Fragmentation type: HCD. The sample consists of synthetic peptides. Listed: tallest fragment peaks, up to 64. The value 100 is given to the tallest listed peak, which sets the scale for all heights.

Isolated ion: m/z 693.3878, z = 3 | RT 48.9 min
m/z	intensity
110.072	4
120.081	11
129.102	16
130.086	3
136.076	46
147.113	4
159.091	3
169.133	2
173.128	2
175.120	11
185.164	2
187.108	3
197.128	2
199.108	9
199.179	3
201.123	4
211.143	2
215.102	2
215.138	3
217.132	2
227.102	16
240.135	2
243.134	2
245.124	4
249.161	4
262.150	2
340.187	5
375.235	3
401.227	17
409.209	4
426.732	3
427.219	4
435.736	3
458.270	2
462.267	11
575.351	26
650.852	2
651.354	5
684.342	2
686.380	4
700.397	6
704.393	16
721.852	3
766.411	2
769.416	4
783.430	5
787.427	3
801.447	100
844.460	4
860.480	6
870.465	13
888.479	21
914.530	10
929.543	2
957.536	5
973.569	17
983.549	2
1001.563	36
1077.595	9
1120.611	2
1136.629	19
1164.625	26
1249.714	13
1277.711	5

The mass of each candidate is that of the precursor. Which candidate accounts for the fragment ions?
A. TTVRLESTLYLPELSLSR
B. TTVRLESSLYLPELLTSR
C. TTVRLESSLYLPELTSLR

Choose A, TTVRLESTLYLPELSLSR.

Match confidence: very strong
Fragment matches: y7 801.447; Imm-Y 136.076; b9 1001.563; y5 575.351; b10 1164.625; b8 888.479; a10 1136.629; y7^2 401.227; a9 973.569; int(PE) 227.102; y6 704.393; b8-H2O 870.465; a11 1249.714; y1 175.120; y4 462.267; y8 914.530; int(PE-CO) 199.108; y9 1077.595; b6 700.397; a8 860.480; int(LPE) 340.187; b11 1277.711; y7-H2O 783.430; int(TV) 201.123; y6-H2O 686.380; int(PELS) 427.219; b7-H2O 769.416; y2-NH3 245.124; int(TL) 215.138; y3 375.235; b7 787.427; b8-H2O^2 435.736; int(LP) 211.143; int(TL-H2O) 197.128; b9-H2O 983.549; int(LE) 243.134; b4 458.270; int(TV-CO) 173.128; y2 262.150